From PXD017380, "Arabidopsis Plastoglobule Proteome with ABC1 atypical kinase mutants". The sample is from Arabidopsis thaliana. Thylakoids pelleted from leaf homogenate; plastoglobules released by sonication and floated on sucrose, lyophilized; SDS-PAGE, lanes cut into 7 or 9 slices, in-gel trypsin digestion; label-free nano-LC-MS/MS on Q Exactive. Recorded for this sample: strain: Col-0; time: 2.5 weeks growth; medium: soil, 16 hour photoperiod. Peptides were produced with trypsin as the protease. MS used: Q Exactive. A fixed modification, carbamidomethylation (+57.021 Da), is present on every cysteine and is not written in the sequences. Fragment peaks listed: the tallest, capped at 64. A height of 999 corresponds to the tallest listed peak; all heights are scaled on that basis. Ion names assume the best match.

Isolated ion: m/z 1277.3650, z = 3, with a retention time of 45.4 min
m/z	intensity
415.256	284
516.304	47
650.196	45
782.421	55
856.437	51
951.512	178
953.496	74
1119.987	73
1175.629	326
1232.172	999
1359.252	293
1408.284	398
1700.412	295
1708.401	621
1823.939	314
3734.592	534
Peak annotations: {"y_4": 415.256, "y_5": 516.304, "b_10": 951.512, "b_20": 1823.939, "b_25²⁺": 1175.629, "b_26²⁺": 1232.172, "b_30²⁺": 1408.284}
Proposed peptide: VGVAGVMSHISTGGGASLELLEGKVLPGVVALDEATPVTV
Reliability: tentative, 60%
Other contenders: n/a